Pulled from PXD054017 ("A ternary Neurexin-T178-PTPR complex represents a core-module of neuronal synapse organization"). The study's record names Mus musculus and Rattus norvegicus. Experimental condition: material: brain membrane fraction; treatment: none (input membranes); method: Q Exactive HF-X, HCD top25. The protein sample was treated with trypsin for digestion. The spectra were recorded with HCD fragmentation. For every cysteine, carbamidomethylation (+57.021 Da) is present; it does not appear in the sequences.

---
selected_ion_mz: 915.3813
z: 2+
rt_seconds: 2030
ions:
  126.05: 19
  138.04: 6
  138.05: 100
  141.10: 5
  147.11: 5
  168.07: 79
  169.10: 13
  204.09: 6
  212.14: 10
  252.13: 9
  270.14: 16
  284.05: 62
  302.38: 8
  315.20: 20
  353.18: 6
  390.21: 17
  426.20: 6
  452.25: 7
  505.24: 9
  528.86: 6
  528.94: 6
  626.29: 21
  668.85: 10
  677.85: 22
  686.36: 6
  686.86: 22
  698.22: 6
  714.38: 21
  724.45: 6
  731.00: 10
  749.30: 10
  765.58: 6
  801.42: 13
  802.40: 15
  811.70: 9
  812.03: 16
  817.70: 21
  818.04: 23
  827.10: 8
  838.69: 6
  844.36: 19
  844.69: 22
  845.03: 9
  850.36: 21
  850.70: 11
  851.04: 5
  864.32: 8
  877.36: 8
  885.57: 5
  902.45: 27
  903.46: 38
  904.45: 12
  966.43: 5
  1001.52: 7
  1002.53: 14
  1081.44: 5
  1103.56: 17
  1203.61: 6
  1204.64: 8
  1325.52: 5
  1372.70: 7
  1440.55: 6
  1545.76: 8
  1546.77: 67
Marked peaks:
390.21: y4
505.24: y5 +D
749.30: y7 +ED
864.32: y8 +D
626.29: b6
426.20: b9++ +GAP
966.43: b10 +D
1081.44: b11 +D
1325.52: b13 +ED
1440.55: b14 +D
Peptide call: RPGAT(fo)DGAPDDEDDGASR (0.15) / (fo)-RPGATDGAPDDEDDGASR (0.10)
These differ only in where the modification sits.